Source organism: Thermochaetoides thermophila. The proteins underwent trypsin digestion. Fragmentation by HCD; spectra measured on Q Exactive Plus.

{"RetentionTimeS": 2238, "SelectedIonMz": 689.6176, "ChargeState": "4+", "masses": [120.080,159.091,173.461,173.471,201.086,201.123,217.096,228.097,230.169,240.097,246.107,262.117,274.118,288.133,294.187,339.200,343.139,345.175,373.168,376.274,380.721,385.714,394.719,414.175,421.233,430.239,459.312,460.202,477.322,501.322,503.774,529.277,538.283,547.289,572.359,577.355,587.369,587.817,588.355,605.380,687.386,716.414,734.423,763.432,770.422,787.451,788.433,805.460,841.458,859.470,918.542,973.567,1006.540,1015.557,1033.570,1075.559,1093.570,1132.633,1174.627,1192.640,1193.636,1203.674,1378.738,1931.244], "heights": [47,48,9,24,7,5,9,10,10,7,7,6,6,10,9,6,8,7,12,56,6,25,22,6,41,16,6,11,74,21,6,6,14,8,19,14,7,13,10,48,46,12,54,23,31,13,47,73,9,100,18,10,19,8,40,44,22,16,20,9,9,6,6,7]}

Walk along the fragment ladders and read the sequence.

Since the precursor at m/z 689.6176 has charge 4+, its neutral mass is 2754.441 Da.

The y series is read from the C-terminus and starts from water plus a proton (19.018):
y1 376.274: +357.256 = K(+229.16)
y2 477.322: +101.048 = T
y3 605.380: +128.058 = Q
y4 734.423: +129.043 = E
y5 805.460: +71.037 = A
y6 918.542: +113.082 = L/I
y7 1033.570: +115.028 = D
y8 1132.633: +99.063 = V
y9 1203.674: +71.041 = A
Remainder from the last y ion to MH+: 1551.77 = a gap (residues unknown)

b series from the N-terminal end, starting value H+ (1.007):
b ion 501.322: +500.315 = a gap (residues unknown)
b ion 572.359: +71.037 = A
b ion 687.386: +115.027 = D
b ion 788.433: +101.047 = T
b ion 859.470: +71.037 = A
b ion 1006.540: +147.070 = F
b ion 1093.570: +87.030 = S
b ion 1192.640: +99.070 = V

b 1192.640 plus y 1203.674 differs from the neutral mass plus two protons by 360.14 = a gap (residues unknown)

These singly charged ions give only part of the sequence: <500.315>ADTAFSV<360.14>AVDLAEQTK[+229.1629]. Each L may be isoleucine.

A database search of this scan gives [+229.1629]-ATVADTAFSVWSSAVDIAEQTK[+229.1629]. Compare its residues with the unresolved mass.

500.315 Da is [+229.1629]-ATV, whose residues add up to 500.316.
360.14 Da is WSS, whose residues add up to 360.143.
Total: 2754.448 Da calculated, 2754.441 Da from the precursor.

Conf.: firm, 99%
Fragment annotation: 376.274: y1 | 477.322: y2 | 605.380: y3 | 734.423: y4 | 805.460: y5 | 918.542: y6 | 1033.570: y7 | 1132.633: y8 | 1203.674: y9 | 501.322: b3 | 572.359: b4 | 687.386: b5 | 788.433: b6 | 859.470: b7 | 1006.540: b8 | 1093.570: b9 | 1192.640: b10 | 459.312: y2-H2O | 587.369: y3-H2O | 588.355: y3-NH3 | 294.187: y3-H2O++ | 716.414: y4-H2O | 787.451: y5-H2O | 394.719: y5-NH3++ | 1015.557: y7-H2O | 770.422: b6-H2O | 841.458: b7-H2O | 1075.559: b9-H2O | 1174.627: b10-H2O | 201.086: AE internal | 201.123: TV internal | 228.097: SSA-H2O internal | 246.107: SSA internal | 274.118: WS internal | 345.175: SSAV internal | 373.168: SAVD internal | 120.080: Imm-F | 159.091: Imm-W | 230.169: intact tag | 1193.636: b10 iso1